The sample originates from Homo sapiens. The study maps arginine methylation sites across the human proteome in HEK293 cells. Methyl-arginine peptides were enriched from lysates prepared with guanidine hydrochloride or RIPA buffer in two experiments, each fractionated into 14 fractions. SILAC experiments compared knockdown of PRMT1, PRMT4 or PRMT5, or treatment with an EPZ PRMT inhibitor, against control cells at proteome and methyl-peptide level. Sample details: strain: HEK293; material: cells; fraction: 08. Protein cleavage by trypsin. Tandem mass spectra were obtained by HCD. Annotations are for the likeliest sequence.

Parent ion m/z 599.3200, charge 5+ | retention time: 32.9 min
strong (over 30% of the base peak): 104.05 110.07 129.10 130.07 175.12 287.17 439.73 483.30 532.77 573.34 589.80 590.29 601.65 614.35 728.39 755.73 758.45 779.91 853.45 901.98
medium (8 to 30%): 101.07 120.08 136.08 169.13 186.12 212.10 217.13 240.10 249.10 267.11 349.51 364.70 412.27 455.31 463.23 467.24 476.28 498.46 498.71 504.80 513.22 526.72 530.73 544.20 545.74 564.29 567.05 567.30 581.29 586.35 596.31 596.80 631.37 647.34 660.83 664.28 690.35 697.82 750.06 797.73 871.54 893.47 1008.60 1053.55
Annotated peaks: 483.30 = b5, 573.34 = y5, 901.98 = y17^2, 728.39 = b7, 110.07 = immonium H, 614.35 = b6, 755.73 = y21^3, 758.45 = y7, 601.65 = y17^3, 779.91 = y15^2, 287.17 = y5^2, 104.05 = immonium M, 853.45 = y16^2, 175.12 = y1, 1053.55 = b10, 267.11 = int. EH, 893.47 = y17-17^2, 586.35 = a6, 504.80 = y9^2, 249.10 = int. EH-18, 412.27 = b4, 871.54 = y8, 1008.60 = y9, 476.28 = y4, 463.23 = int. PVEH, 120.08 = immonium F, 455.31 = a5, 186.12 = y3-18^2, 690.35 = y19^3, 101.07 = immonium Q, 364.70 = b7^2, 647.34 = y18^3, 212.10 = int. NP
Suggested sequence: VRGVAMNPVEHPFGGGNHQHIGKPSTIR
Confidence: 99%
Precursor error: +9.1 ppm
Matched intensity: 65%
From protein: Large ribosomal subunit protein uL2 (RPL8, P62917)
Position in protein: 199-226
Taxon: Homo sapiens
Measured neutral mass: 2991.564 Da